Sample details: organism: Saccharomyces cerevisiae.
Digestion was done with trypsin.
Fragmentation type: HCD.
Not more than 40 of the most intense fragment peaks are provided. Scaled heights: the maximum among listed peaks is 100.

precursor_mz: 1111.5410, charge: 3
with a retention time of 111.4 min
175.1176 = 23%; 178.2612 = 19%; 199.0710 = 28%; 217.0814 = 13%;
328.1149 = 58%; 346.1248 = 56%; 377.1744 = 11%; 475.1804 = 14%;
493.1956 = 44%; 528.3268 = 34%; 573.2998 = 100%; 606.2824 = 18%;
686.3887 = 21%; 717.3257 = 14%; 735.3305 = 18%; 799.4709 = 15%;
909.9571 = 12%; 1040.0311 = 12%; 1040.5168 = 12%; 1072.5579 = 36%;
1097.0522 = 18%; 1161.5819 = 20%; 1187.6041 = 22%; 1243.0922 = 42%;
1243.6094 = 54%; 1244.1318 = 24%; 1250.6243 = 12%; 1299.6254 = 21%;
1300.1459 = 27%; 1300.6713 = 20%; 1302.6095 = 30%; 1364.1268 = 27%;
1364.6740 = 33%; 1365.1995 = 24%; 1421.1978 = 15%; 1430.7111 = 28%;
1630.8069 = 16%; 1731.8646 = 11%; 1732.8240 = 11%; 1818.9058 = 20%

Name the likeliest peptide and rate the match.
DTEFIELYENFLSTTVKDDGSELLPVSDR - 99%

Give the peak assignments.
175.1176 y1; 377.1744 y3; 573.2998 y5; 686.3887 y6; 799.4709 y7; 1072.5579 y10; 1187.6041 y11; 1302.6095 y12; 1430.7111 y13; 1630.8069 y15; 1731.8646 y16; 1818.9058 y17; 909.9571 y17++; 1040.0311 y19++; 1097.0522 y20++; 1161.5819 y21++; 1243.0922 y22++; 1299.6254 y23++; 217.0814 b2; 346.1248 b3; 493.1956 b4; 606.2824 b5; 735.3305 b6; 199.0710 b2-H2O; 328.1149 b3-H2O; 475.1804 b4-H2O

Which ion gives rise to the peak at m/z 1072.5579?
You are looking at y10 at m/z 1072.5579, which corresponds to the last 10 residues (GSELLPVSDR), charge 1+.

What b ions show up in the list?
b2, b3, b4, b5 and b6.

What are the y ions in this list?
y1, y3, y5, y6, y7, y10, y11, y12, y13, y15, y16, y17, y19, y20, y21, y22 and y23.

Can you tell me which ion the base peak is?
Peak m/z 573.2998 -> y5: the last 5 residues (PVSDR), charge 1+.